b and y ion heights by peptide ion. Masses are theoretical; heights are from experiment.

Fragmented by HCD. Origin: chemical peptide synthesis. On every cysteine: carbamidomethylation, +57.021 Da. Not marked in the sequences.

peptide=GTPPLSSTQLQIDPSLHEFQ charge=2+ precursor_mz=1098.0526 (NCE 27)
147.076   61 y1
256.129   121 b3
466.266   121 b5
553.298   61 b6
560.246   242 y4
673.330   91 y5
741.378   30 b8
857.415   999 y7
869.436   91 b9
886.963   91 b17++
951.484   242 b18++
970.492   333 y17++
972.442   333 y8
982.520   151 b10
1019.018   91 y18++
1025.018   212 b19++
1085.526   151 y9
1110.579   121 b11
1213.585   121 y10
1223.663   151 b12
1326.669   121 y11
1338.690   484 b13
1454.727   61 y12
1555.775   61 y13
1635.859   61 b16
1642.807   61 y14
1729.839   91 y15
1939.976   30 y17

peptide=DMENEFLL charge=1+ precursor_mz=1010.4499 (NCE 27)
245.186   40 y2
247.075   200 b2
376.117   200 b3
392.254   30 y3
490.160   180 b4
619.203   999 b5
766.271   370 b6
879.355   160 b7

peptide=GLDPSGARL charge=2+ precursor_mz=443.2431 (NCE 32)
132.102   20 y1
171.113   250 b2
286.140   90 b3
300.677   350 y6++
358.190   20 y7++
359.240   20 y3
377.696   10 b8++
416.262   160 y4
503.294   430 y5
600.346   999 y6
715.373   160 y7

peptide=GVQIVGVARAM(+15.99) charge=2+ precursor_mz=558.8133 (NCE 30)
157.097   160 b2
166.053   20 y1
237.090   40 y2
285.156   919 b3
360.197   20 y7++
393.191   70 y3
398.240   340 b4
464.229   220 y4
497.308   70 b5
554.330   30 b6
563.297   110 y5
620.318   999 y6
719.387   639 y7
832.471   260 y8
880.536   30 b9
960.530   40 y9

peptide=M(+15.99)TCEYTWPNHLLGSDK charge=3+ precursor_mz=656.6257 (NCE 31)
147.113   190 y1
249.090   220 b2
260.142   90 y5++
262.140   70 y2
349.172   80 y3
385.214   100 y7++
406.193   240 y4
409.121   70 b3
442.235   30 y8++
490.762   659 y9++
519.277   280 y5
538.164   90 b4
583.801   240 y10++
632.361   310 y6
634.325   160 y11++
715.857   230 y12++
769.420   170 y7
780.378   130 y13++
802.275   30 b6
860.393   160 y14++
883.463   130 y8
910.917   60 y15++
980.516   999 y9
1166.595   160 y10
1267.643   90 y11
1430.706   30 y12